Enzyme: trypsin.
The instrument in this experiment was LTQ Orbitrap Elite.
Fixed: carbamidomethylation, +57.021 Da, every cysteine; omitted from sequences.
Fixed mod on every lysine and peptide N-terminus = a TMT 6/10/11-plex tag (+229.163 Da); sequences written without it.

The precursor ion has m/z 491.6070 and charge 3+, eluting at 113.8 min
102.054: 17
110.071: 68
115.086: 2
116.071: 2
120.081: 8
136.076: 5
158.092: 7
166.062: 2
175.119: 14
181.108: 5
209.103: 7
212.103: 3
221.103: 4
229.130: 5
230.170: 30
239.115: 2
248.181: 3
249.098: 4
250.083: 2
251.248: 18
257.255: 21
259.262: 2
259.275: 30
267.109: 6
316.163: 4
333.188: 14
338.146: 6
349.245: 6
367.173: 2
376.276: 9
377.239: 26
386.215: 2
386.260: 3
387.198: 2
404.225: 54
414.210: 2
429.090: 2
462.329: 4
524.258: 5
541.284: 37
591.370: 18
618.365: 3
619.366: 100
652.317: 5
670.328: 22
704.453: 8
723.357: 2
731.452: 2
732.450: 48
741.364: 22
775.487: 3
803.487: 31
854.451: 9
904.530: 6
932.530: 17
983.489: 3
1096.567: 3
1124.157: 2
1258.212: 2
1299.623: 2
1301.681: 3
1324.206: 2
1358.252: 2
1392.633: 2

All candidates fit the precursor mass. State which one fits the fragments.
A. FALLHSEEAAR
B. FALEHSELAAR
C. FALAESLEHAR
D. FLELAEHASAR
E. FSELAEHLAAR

(D)
Matched b and y ions stand at 3 for A, 3 for B, 3 for C, 14 for D and 3 for E.

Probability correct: 0.99
Marked peaks: 175.119 -> y1, 333.188 -> y3, 404.225 -> y4, 541.284 -> y5, 670.328 -> y6, 741.364 -> y7, 854.451 -> y8, 983.489 -> y9, 1096.567 -> y10, 377.239 -> b1, 619.366 -> b3, 732.450 -> b4, 803.487 -> b5, 932.530 -> b6, 158.092 -> y1-NH3, 229.130 -> y2-NH3, 316.163 -> y3-NH3, 386.215 -> y4-H2O, 387.198 -> y4-NH3, 524.258 -> y5-NH3, 652.317 -> y6-H2O, 723.357 -> y7-H2O, 349.245 -> a1, 462.329 -> a2, 591.370 -> a3, 704.453 -> a4, 775.487 -> a5, 904.530 -> a6, 181.108 -> internal-HA-CO, 209.103 -> internal-HA, 239.115 -> internal-EH-CO, 249.098 -> internal-EH-H2O, 267.109 -> internal-EH, 338.146 -> internal-AEH, 367.173 -> internal-HASA, 102.054 -> imm(E), 110.071 -> imm(H), 120.081 -> imm(F), 230.170 -> cleaved tag